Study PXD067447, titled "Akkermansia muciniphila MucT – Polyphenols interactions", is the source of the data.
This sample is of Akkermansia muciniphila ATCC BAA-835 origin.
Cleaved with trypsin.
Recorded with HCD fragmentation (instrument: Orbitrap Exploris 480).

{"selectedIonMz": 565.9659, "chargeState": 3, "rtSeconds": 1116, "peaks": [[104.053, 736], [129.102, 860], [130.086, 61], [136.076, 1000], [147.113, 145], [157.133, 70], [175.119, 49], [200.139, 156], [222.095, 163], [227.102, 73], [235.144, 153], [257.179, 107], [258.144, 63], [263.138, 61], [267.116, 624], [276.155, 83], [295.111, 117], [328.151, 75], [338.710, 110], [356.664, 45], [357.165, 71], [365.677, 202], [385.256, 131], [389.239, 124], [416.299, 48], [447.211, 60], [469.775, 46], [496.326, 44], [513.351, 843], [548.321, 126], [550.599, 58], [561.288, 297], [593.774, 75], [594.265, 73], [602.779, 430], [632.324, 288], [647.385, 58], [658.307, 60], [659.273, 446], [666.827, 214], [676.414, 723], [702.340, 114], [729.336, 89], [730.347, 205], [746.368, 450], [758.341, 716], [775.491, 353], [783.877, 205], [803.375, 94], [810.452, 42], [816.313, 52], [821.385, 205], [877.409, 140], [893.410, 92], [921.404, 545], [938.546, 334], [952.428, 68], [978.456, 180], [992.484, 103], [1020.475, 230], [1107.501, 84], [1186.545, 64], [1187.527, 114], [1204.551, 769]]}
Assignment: TDRDNGVYVYPLRK
Assignment confidence: 99%
PTMs: none
Theoretical neutral mass: 1694.8740 Da
Error: +1.1 ppm
Share of listed intensity explained: 49%
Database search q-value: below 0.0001
Species: Akkermansia muciniphila
Peak assignments: 147.113 -> y1; 416.299 -> y3; 513.351 -> y4; 257.179 -> y4^2+; 676.414 -> y5; 338.710 -> y5^2+; 938.546 -> y7; 469.775 -> y7^2+; 659.273 -> b6; 758.341 -> b7; 921.404 -> b8; 1020.475 -> b9; 129.102 -> y1-H2O; 130.086 -> y1-NH3; 200.139 -> y3-NH3^2+; 496.326 -> y4-NH3; 730.347 -> a7; 893.410 -> a8; 992.484 -> a9; 235.144 -> int(VY-CO); 263.138 -> int(VY); 136.076 -> Y immonium